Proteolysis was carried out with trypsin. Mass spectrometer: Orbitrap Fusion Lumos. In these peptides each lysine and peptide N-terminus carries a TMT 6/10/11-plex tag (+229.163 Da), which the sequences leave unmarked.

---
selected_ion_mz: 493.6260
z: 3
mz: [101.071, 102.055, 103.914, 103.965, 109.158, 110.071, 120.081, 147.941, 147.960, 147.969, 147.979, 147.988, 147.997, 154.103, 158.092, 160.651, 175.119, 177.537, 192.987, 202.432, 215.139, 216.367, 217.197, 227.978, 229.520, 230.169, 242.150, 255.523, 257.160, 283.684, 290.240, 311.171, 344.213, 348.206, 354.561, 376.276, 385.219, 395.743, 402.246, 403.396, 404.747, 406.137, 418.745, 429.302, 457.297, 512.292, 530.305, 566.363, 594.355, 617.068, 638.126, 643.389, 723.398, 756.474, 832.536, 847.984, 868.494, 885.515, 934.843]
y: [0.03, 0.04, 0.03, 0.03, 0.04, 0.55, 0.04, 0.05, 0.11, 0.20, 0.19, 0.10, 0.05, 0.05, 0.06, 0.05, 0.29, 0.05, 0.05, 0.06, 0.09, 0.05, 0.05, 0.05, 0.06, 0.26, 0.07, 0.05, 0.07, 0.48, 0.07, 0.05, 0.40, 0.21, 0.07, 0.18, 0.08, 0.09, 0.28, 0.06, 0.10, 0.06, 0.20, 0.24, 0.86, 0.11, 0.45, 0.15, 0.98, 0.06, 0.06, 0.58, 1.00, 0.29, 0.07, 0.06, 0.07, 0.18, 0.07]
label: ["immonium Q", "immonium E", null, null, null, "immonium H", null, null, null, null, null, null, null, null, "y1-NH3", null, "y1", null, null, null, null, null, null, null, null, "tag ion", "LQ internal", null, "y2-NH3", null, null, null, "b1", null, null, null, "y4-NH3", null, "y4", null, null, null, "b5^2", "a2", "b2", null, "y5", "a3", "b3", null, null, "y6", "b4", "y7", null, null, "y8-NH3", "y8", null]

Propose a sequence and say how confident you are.
NLHEILQGAVR [confident]

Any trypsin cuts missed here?
It has none.

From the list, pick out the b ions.
b1, b2, b3, b4 and b5.

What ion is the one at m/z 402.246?
That peak, m/z 402.246, is y4: the last 4 residues (GAVR), charge 1+.